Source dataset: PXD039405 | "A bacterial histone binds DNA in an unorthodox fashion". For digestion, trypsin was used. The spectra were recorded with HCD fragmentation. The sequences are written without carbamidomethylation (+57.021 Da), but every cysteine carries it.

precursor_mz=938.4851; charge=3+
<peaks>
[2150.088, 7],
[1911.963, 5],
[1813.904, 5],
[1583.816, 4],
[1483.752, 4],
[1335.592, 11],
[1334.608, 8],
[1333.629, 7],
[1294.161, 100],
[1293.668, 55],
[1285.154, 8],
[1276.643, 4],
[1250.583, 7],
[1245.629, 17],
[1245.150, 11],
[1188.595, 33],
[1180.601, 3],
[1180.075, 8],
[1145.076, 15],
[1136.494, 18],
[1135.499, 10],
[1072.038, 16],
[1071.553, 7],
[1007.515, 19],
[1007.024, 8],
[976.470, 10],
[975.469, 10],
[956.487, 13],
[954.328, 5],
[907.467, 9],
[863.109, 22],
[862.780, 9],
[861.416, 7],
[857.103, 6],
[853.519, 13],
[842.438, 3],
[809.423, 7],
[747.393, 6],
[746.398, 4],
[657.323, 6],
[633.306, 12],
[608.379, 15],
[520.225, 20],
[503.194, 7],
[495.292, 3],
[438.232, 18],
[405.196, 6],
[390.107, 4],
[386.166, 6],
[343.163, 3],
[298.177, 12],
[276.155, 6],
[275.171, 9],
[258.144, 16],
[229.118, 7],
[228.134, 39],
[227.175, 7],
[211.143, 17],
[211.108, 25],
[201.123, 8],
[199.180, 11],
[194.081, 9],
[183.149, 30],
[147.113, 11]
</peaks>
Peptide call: VQPLSFETVETVLREEFGNSLYQK
Confidence: 99%
Not ruled out: none
PTMs: none
Intensity explained: 50%
Bonds covered: 13 of 23
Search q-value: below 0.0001
Protein's organism: Bdellovibrio bacteriovorus
Precursor neutral mass: 2812.433 Da
Residues whose order the peaks leave open: V1-Q2, L4-S5, V9-E10, T11-V12, L13-E16, G18-L21
Explained peaks: y_1 at 147.113, y_2 at 275.171, y_3 at 438.232, y_7 at 809.423, y_8 at 956.487, y_12 at 1483.752, y_14^2 at 842.438, y_16 at 1911.963, y_17^2 at 1007.024, y_18^2 at 1071.553, y_19^2 at 1145.076, y_21^2 at 1245.150, y_22^2 at 1293.668, b_2 at 228.134, b_21^2 at 1188.595, y_2-17 at 258.144, y_22-17^2 at 1285.154, b_2-17 at 211.108, b_21-17^2 at 1180.075, internal PLS at 298.177, y_22^2 isotope at 1294.161